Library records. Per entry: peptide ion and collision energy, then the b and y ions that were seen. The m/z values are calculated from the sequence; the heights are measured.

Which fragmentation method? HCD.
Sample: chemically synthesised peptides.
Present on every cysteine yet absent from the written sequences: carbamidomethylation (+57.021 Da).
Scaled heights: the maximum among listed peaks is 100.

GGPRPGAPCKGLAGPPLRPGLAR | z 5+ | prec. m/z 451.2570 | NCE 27
115.050;6%(b(2))  184.606;3%(b(4)++)  297.161;17%(b(7)++)  326.207;4%(y(9)+++)
368.204;6%(b(4))  391.753;5%(y(7)++)  440.280;100%(y(8)++)  488.806;16%(y(9)++)
489.751;4%(b(10)++)  517.317;15%(y(10)++)  518.261;4%(b(11)++)  521.636;8%(y(15)+++)
522.278;7%(b(6))  552.835;11%(y(11)++)  553.987;39%(y(16)+++)  574.803;6%(b(12)++)
593.315;20%(b(7))  637.888;15%(y(13)++)  638.833;14%(b(14)++)  701.936;9%(y(14)++)

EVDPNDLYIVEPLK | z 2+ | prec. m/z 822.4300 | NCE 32
147.113;16%(y(1))  229.118;13%(b(2))  260.197;7%(y(2))  344.145;5%(b(3))
357.250;100%(y(3))  486.292;30%(y(4))  555.241;12%(b(5))  585.361;33%(y(5))
650.861;30%(y(11)++)  670.268;1%(b(6))  698.445;38%(y(6))  708.374;2%(y(12)++)
783.352;3%(b(7))  861.508;50%(y(7))  946.415;2%(b(8))  974.592;18%(y(8))
1059.499;3%(b(9))  1089.619;18%(y(9))  1158.568;1%(b(10))  1203.662;14%(y(10))
1300.715;30%(y(11))  1415.742;14%(y(12))

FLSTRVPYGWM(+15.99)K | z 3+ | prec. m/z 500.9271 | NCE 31
147.113;9%(y(1))  261.160;12%(b(2))  294.148;9%(y(2))  303.174;2%(b(5)++)
348.192;1%(b(3))  352.708;1%(b(6)++)  399.186;2%(y(6)++)  480.228;2%(y(3))
526.771;1%(y(8)++)  537.249;5%(y(4))  577.295;5%(y(9)++)  604.317;1%(b(10)++)
605.341;3%(b(5))  620.811;100%(y(10)++)  677.353;22%(y(11)++)  700.312;2%(y(5))
797.365;6%(y(6))  896.433;1%(y(7))  1021.547;1%(b(9))

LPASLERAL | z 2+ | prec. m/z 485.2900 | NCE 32
132.102;1%(y(1))  203.139;1%(y(2))  211.144;14%(b(2))  282.181;3%(b(3))
301.187;1%(y(5)++)  344.703;1%(y(6)++)  359.240;6%(y(3))  369.213;3%(b(4))
380.222;1%(y(7)++)  384.224;1%(b(7)++)  419.743;17%(b(8)++)  428.748;100%(y(8)++)
482.297;1%(b(5))  488.283;14%(y(4))  601.367;16%(y(5))  688.399;83%(y(6))
759.436;99%(y(7))  767.441;1%(b(7))  838.478;1%(b(8))  856.489;33%(y(8))

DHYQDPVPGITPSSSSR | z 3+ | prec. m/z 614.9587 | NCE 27
175.119;1%(y(1))  253.093;6%(b(2))  310.654;13%(y(6)++)  330.125;2%(b(5)++)
349.183;1%(y(3))  361.177;7%(y(7)++)  378.651;14%(b(6)++)  416.156;5%(b(3))
428.185;1%(b(7)++)  436.215;2%(y(4))  494.757;100%(y(10)++)  523.247;5%(y(5))
544.215;9%(b(4))  561.764;1%(b(10)++)  612.288;3%(b(11)++)  620.300;63%(y(6))
659.242;42%(b(5))  721.348;28%(y(7))  756.295;24%(b(6))  834.432;5%(y(8))
855.363;64%(b(7))  891.453;15%(y(9))  988.506;55%(y(10))  1009.437;6%(b(9))
1122.521;3%(b(10))  1223.569;2%(b(11))

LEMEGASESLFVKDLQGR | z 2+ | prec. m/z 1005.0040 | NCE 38
175.119;39%(y(1))  232.140;9%(y(2))  243.134;100%(b(2))  360.199;14%(y(3))
374.174;13%(b(3))  473.283;83%(y(4))  588.310;30%(y(5))  716.405;38%(y(6))
815.473;24%(y(7))  962.542;58%(y(8))  1075.626;11%(y(9))  1162.658;35%(y(10))
1378.733;30%(y(12))  1506.791;9%(y(14))